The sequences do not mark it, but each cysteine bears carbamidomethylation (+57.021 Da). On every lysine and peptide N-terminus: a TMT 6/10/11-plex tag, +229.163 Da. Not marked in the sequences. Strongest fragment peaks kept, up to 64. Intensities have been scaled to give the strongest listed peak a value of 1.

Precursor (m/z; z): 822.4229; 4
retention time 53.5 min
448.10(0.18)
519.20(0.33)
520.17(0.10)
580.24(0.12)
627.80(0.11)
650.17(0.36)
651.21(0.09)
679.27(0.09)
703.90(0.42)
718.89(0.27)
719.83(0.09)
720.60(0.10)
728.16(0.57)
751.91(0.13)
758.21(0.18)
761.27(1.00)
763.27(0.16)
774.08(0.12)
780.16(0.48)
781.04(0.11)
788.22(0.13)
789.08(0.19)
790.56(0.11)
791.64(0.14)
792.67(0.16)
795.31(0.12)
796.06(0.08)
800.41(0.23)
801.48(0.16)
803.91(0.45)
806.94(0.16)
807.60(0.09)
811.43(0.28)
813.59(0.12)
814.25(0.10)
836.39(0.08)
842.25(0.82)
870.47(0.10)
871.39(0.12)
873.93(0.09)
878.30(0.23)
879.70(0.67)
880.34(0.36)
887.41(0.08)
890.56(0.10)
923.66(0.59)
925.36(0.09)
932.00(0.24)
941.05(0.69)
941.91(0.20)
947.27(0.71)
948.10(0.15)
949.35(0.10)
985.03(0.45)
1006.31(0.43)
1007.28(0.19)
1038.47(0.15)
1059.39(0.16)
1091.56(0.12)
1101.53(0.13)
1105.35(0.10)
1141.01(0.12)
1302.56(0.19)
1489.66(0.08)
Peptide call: LPQAFDFCHLAHLTPGFVGADLMALCR (prob. 99%)
PTMs: only the fixed ones; Mass error: +5.2 ppm; Bonds covered: 11 of 26; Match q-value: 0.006; Source protein: Nuclear valosin-containing protein-like (NVL, O15381); Residues: 453-479; Observed mass: 3285.662 Da; Residues whose order the peaks leave open: L1-L13, P15-F17, C26-R27
Annotation:
- y3, 448.10
- y4, 519.20
- y4+i, 520.17
- b14^3, 627.80
- y5, 650.17
- y5+i, 651.21
- y13^2, 703.90
- b17^3, 728.16
- b18^3, 761.27
- y6, 763.27
- b19^3, 780.16
- b20^3, 803.91
- b21^3, 842.25
- y7, 878.30
- y16^2 or b22^3, 879.70
- b13^2, 890.56
- b23^3, 923.66
- b14-H2O^2, 932.00
- b14^2, 941.05
- b24^3, 947.27
- y8, 949.35
- b25^3, 985.03
- y9, 1006.31
- y9+i, 1007.28
- b17^2, 1091.56
- y10, 1105.35
- b18^2, 1141.01
- y14-H2O, 1489.66

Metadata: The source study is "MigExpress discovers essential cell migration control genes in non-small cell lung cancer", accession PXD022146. Biological source: Homo sapiens. Experimental condition: material: cultured cells (cell lysate); medium: RPMI with 10% FBS. The peptides come from proteins digested with trypsin. Mass spectrometer Orbitrap Fusion Lumos, fragmentation CID. Low-resolution MS/MS; allow 0.5 m/z on fragment masses.